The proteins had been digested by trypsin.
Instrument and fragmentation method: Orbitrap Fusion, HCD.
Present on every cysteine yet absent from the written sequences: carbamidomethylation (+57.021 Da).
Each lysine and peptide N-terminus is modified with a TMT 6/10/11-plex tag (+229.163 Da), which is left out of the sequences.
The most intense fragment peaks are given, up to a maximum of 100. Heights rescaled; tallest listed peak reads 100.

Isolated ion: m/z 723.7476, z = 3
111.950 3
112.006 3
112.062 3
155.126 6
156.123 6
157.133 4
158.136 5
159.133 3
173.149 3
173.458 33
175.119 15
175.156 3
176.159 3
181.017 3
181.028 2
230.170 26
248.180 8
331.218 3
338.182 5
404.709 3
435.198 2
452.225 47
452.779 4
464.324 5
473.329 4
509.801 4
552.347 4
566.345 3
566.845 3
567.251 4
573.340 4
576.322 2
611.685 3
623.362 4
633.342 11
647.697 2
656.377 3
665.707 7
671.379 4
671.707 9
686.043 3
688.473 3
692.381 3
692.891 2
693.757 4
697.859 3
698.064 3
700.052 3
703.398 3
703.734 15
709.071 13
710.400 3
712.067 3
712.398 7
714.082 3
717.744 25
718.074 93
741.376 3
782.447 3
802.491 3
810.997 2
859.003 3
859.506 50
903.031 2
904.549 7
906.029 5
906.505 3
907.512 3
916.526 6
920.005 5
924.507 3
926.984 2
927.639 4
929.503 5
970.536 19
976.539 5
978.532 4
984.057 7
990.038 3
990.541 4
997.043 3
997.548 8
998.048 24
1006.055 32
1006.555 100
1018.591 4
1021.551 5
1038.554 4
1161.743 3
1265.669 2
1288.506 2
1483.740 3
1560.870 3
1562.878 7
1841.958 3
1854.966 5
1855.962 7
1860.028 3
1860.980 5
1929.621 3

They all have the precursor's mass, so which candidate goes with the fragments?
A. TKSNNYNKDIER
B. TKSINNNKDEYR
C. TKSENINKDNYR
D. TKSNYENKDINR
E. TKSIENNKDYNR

The answer is C, TKSENINKDNYR.

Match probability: 0.99
Fragment annotation: 175.119 y1, 230.170 whole tag, 331.218 b1, 338.182 y2, 435.198 y3-NH3, 452.225 y3, 452.779 b4++, 509.801 b5++, 566.345 b6++, 566.845 b6++ isotope, 567.251 y4, 576.322 y7++, 623.362 b7++, 633.342 y8++, 688.473 b2, 697.859 y9++, 717.744 precursor-H2O+++, 718.074 precursor-NH3+++, 741.376 y10++, 859.506 b9++, 904.549 b4, 906.505 y5-H2O, 907.512 y5-H2O isotope, 916.526 b10++, 920.005 y11++, 924.507 y5, 1018.591 b5, 1038.554 y6, 1265.669 y8